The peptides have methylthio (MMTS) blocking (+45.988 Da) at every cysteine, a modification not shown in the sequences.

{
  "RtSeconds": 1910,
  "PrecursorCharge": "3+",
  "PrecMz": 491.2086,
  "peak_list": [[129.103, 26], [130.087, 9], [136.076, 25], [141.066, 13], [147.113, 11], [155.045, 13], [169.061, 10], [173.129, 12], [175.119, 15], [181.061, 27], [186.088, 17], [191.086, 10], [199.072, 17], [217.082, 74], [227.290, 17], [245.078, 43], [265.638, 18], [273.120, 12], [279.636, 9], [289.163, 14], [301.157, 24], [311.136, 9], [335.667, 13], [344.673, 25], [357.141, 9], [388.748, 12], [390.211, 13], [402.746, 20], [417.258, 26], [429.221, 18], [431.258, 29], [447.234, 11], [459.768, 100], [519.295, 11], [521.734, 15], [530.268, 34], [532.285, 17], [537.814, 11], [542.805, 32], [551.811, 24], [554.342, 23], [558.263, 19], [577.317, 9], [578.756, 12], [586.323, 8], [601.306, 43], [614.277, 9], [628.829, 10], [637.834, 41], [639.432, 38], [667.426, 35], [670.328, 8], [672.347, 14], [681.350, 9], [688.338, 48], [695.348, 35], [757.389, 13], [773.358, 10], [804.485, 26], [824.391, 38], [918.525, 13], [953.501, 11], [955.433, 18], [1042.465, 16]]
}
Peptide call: DEANSMEYDNRK
Confidence: 0.99
Elemental formula: C58H90N18O25S | Calculated monoisotopic mass: 1470.6045 Da | Mass error: -0.4 ppm | Neutral mass: 1470.604 Da | Residues the ladder does not order: D1-E2, N10-R11
Ion assignments:
147.113  y1 +K
417.258  y3 +NR
532.285  y4 +D
695.348  y5 +Y
824.391  y6 +E
955.433  y7 +M
1042.465  y8 +S
521.734  y8(2+)
578.756  y9(2+) +N
614.277  y10(2+) +A
245.078  b2 +DE
129.103  y1-H2O
130.087  y1-NH3
217.082  a2
273.120  int(ANS)
136.076  imm. Y

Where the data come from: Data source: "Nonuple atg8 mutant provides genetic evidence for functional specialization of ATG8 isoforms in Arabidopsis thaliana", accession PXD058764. The biological source of the sample is Arabidopsis thaliana. Experimental condition: strain: Col-0; material: seedlings, 7-day-old; extract: streptavidin pull-down of biotinylated proteins, on-bead trypsin digest. Peptides were generated by digestion with trypsin. These are HCD spectra acquired on Orbitrap Exploris 480.